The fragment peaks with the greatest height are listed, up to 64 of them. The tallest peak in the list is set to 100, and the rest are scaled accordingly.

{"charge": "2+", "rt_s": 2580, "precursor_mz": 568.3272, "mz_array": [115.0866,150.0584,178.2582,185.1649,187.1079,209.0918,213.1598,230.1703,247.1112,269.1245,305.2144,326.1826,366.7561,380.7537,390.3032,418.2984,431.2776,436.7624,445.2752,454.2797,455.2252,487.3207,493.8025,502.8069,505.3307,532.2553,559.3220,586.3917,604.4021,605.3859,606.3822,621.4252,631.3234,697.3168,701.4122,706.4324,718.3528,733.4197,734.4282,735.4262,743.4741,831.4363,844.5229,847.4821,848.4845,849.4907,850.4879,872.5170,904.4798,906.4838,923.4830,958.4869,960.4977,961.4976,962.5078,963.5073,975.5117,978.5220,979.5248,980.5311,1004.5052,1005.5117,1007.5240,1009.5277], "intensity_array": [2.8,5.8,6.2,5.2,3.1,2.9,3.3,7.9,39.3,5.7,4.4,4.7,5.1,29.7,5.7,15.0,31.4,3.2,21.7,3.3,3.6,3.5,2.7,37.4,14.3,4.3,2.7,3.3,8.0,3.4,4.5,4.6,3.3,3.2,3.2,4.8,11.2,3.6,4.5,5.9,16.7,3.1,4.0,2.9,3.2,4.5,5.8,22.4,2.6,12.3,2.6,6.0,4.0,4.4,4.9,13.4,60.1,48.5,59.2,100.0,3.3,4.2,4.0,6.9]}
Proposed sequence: [TMTpro]-ISVREPM
Match confidence: high
PTMs: a TMTpro tag on the N-terminus
Formula: C43[13C]7H87N11[15N]2O14S
Theoretical neutral mass: 1134.6392 Da
Cleavages seen: 6 of 6
Source protein: ATP synthase F(1) complex subunit alpha, mitochondrial (Atp5f1a, Q03265)
Taxon: Mus musculus
Observed mass: 1134.640 Da
Specificity: one end was not made by the enzyme
Assigned peaks:
150.06 → y1
247.11 → y2
532.26 → y4
631.32 → y5
718.35 → y6
418.30 → b1
505.33 → b2
604.40 → b3
380.75 → b4++
445.28 → b5++
493.80 → b6++
487.32 → b2-H2O
586.39 → b3-H2O
743.47 → b4-NH3
872.52 → b5-NH3
436.76 → b5-NH3++
390.30 → a1
559.32 → precursor-H2O++
305.21 → tag ion

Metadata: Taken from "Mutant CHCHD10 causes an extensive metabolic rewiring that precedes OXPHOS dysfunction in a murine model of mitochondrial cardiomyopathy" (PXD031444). The specimen is from Mus musculus. Sample details: material: heart. Digested with trypsin. MS2 spectra: HCD, acquired on Orbitrap Fusion Lumos.